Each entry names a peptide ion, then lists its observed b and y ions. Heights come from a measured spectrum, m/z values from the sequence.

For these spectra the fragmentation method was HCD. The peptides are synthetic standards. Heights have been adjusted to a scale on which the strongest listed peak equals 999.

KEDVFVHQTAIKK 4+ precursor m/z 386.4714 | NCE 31
413.251 <999> y7++;
275.208 <400> y2;
462.785 <400> y8++;
536.319 <400> y9++;
147.113 <375> y1;
373.172 <350> b3;
472.240 <350> b4;
388.292 <225> y3;
688.435 <175> y6;
258.145 <150> b2;
428.222 <125> b7++;
275.836 <100> y7+++;
466.258 <100> b12+++;
492.251 <100> b8++;
542.775 <100> b9++;
619.309 <100> b5;
825.494 <100> y7;
357.882 <50> y9+++;
585.853 <50> y10++;
643.367 <50> y11++;
718.377 <50> b6;
855.436 <50> b7;
194.650 <25> y3++;
230.150 <25> y6+++;
308.859 <25> y8+++

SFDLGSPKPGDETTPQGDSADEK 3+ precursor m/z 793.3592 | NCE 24
473.709 <999> y9++;
946.411 <999> y9;
958.429 <494> y19++;
350.135 <448> b3;
958.929 <299> b19++;
1072.485 <299> y21++;
886.403 <218> y17++;
721.300 <195> y7;
1432.659 <184> b14;
235.108 <138> b2;
524.233 <138> y10++;
929.919 <138> y18++;
1014.971 <126> y20++;
276.155 <103> y2;
1047.459 <103> y10;
773.829 <92> y15++;
716.833 <80> b14++;
849.358 <80> y8;
463.219 <69> b4;
607.272 <69> b6;
1230.564 <69> b12;
1331.611 <69> b13;
666.309 <57> b13++;
765.360 <34> b15++;
1546.650 <34> y15;
520.240 <23> b5

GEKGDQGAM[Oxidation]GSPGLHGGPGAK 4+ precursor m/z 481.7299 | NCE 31
445.746 <999> y10++;
517.773 <360> y12++;
591.290 <320> y13++;
486.267 <240> y6;
890.484 <230> y10;
672.295 <210> b7;
623.326 <200> y7;
489.262 <140> y11++;
312.167 <110> y7++;
397.219 <110> y9++;
147.113 <100> y1;
743.332 <100> b8;
394.529 <90> y13+++;
187.071 <70> b2;
615.273 <70> b6;
793.432 <60> y9;
336.651 <50> b7++;
372.224 <40> y4;
418.208 <40> y14+++;
297.500 <30> y10+++;
368.709 <30> y8++;
372.170 <30> b8++;
579.949 <30> y19+++;
626.809 <30> y14++;
736.410 <30> y8;
218.150 <20> y2;
308.140 <20> b6++;
1034.538 <20> y12;
315.166 <10> b3;
977.516 <10> y11

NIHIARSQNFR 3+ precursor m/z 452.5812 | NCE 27
564.805 <999> y9++;
496.275 <440> y8++;
439.733 <180> y7++;
365.193 <50> b3;
228.134 <30> b2;
175.119 <20> y1;
404.215 <20> y6++;
621.347 <20> y10++;
651.321 <10> y5

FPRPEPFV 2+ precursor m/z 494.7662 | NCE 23
362.692 <999> b6++;
871.446 <879> b7;
627.325 <869> b5;
118.086 <500> y1;
436.227 <440> b7++;
362.207 <310> y3;
724.378 <300> b6;
841.457 <130> y7;
401.230 <120> b3;
245.128 <90> b2;
265.155 <70> y2

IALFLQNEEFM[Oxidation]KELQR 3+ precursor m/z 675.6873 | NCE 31
790.891 <999> y12++;
185.128 <969> b2;
864.425 <899> y13++;
920.967 <579> y14++;
734.348 <390> y11++;
956.485 <340> y15++;
298.213 <310> b3;
670.319 <310> y10++;
416.262 <200> y3;
545.304 <180> y4;
1339.631 <150> y10;
175.119 <140> y1;
445.281 <130> b4;
967.503 <130> y7;
1096.546 <130> y8;
673.399 <110> y5;
820.435 <110> y6;
303.178 <90> y2;
1225.588 <90> y9;
484.255 <60> y7++;
613.298 <50> y9++;
548.776 <40> y8++;
1467.690 <40> y11

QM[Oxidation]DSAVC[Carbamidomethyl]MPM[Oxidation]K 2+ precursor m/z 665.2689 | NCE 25
682.272 <999> y5;
391.201 <939> y3;
781.341 <669> y6;
1054.437 <559> y9;
852.378 <320> y7;
522.241 <290> y4;
939.410 <240> y8;
147.113 <170> y1;
276.101 <130> b2;
648.266 <110> b6;
294.148 <50> y2

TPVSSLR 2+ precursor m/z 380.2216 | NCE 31
462.267 <999> y4;
561.336 <729> y5;
329.698 <460> y6++;
658.388 <190> y6;
199.108 <160> b2;
175.119 <120> y1;
375.235 <90> y3;
288.203 <30> y2;
298.176 <30> b3